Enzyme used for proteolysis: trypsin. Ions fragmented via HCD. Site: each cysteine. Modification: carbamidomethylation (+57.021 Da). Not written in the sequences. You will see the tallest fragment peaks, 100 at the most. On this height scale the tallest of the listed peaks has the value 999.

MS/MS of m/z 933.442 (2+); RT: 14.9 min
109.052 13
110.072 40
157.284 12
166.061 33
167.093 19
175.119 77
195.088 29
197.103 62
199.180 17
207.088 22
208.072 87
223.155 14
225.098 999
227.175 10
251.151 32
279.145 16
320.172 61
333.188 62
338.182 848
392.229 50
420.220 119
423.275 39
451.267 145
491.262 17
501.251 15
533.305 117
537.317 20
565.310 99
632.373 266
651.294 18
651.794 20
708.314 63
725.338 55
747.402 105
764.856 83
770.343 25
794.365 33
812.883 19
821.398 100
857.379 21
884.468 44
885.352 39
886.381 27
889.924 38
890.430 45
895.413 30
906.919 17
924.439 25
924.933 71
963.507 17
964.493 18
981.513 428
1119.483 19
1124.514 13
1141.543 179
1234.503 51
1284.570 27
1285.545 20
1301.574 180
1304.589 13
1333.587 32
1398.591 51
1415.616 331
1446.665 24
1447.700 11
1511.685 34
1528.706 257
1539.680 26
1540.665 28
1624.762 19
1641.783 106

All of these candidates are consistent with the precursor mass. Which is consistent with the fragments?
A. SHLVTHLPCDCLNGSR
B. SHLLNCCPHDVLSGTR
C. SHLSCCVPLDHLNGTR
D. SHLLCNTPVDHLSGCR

Option B. How many b and y ions does each candidate match? 8 for A, 28 for B, 9 for C and 13 for D.

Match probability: 99%
Explained peaks: immonium H at 110.072 | y1 at 175.119 | a2 at 197.103 | int LL-28 at 199.180 | b2-18 at 207.088 | int HL-28 at 223.155 | b2 at 225.098 | int LL at 227.175 | int HL at 251.151 | b3-18 at 320.172 | y3 at 333.188 | b3 at 338.182 | y4 at 420.220 | a4 at 423.275 | b4 at 451.267 | y9^2 at 491.262 | int LLNC at 501.251 | y5 at 533.305 | a5 at 537.317 | b5 at 565.310 | y6 at 632.373 | y11^2 at 651.294 | y11^2 M+1 at 651.794 | y12^2 at 708.314 | b6 at 725.338 | y7 at 747.402 | y13^2 at 764.856 | y14-17^2 at 812.883 | y14^2 at 821.398 | y8 at 884.468 | y15^2 at 889.924 | y15^2 M+1 at 890.430 | prec-18^2 at 924.439 | prec-17^2 at 924.933 | y9-18 at 963.507 | y9-17 at 964.493 | y9 at 981.513 | b9 at 1119.483 | y10-17 at 1124.514 | y10 at 1141.543 | b10 at 1234.503 | y11 at 1301.574 | b11 at 1333.587 | y12-17 at 1398.591 | y12 at 1415.616 | b12 at 1446.665 | y13-17 at 1511.685 | y13 at 1528.706 | y14-17 at 1624.762 | y14 at 1641.783